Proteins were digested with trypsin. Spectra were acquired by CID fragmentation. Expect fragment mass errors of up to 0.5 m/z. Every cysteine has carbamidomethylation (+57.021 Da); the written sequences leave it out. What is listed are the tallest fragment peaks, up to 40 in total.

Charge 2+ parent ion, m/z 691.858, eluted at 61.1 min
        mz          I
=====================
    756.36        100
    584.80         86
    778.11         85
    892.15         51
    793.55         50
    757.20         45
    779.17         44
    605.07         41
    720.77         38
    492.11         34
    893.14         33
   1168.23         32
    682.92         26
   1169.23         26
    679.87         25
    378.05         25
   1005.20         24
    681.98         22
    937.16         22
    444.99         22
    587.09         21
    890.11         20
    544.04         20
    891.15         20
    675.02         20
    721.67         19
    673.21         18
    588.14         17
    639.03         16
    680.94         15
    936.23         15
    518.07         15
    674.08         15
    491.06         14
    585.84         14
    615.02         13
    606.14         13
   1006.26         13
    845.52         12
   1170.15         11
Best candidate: TLYLNPYAWNK, probability 99%
Modified residues: none | Measured neutral mass: 1381.701 Da
Assignments:
y4	518.07
y6	778.11
y7	892.15
y8	1005.20
y9	1168.23
y9^2+	584.80
b3	378.05
b4	491.06
b5	605.07
b8	936.23
b5-18	587.09
p-18^2+	682.92
b5 isotope	606.14
y6 isotope	779.17
y7 isotope	893.14
y8 isotope	1006.26
y9 isotope	1169.23